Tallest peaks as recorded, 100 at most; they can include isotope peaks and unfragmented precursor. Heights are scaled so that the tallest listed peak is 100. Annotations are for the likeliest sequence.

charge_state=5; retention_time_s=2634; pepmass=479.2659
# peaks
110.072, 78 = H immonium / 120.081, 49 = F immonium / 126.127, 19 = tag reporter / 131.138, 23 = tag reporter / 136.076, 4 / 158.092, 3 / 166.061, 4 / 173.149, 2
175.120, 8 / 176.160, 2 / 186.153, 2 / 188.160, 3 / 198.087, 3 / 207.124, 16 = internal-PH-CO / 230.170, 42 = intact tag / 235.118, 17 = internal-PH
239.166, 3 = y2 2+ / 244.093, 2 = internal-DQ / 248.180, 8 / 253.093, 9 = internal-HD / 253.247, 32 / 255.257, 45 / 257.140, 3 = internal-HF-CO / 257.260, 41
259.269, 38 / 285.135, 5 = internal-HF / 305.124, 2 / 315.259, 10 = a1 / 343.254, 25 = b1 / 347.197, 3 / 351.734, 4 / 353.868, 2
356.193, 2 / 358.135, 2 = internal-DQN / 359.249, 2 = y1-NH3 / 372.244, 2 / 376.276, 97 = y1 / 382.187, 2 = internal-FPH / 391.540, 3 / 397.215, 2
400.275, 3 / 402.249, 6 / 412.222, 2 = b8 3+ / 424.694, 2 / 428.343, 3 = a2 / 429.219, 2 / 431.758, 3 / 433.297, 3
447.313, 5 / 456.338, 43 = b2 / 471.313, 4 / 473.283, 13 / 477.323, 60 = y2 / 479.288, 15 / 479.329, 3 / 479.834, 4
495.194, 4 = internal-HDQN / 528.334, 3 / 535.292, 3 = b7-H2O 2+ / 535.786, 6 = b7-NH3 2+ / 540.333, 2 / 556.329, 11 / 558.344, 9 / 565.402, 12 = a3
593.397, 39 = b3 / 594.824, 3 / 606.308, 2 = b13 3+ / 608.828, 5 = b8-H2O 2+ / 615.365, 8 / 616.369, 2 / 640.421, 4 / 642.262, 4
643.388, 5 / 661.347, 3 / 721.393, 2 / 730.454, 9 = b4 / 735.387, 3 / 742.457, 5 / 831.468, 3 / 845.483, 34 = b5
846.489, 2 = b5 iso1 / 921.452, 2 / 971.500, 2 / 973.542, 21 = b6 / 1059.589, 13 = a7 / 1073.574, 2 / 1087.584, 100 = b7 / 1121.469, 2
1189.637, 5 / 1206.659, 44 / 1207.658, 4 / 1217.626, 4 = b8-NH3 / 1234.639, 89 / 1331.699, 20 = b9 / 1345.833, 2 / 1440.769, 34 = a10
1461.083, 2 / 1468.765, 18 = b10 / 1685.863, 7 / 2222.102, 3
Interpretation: (+229.16)-IIHHDQNFPHFSNVTK(+229.16), very strong, 99%
PTMs: a TMT 6/10/11-plex tag on the N-terminus and a TMT 6/10/11-plex tag on K16
Theoretical neutral mass: 2391.2853 Da
Share of listed intensity explained: 62%
Bond coverage: 13 of 15
Neutral mass: 2391.293 Da
Residues whose order the peaks leave open: F11-N13

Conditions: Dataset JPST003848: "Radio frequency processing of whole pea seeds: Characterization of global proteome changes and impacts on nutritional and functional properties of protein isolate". Origin (species): Lathyrus oleraceus subsp. oleraceus. Sample details: material: seed protein isolate. The protease here was trypsin. The experiment used Q Exactive as its mass spectrometer.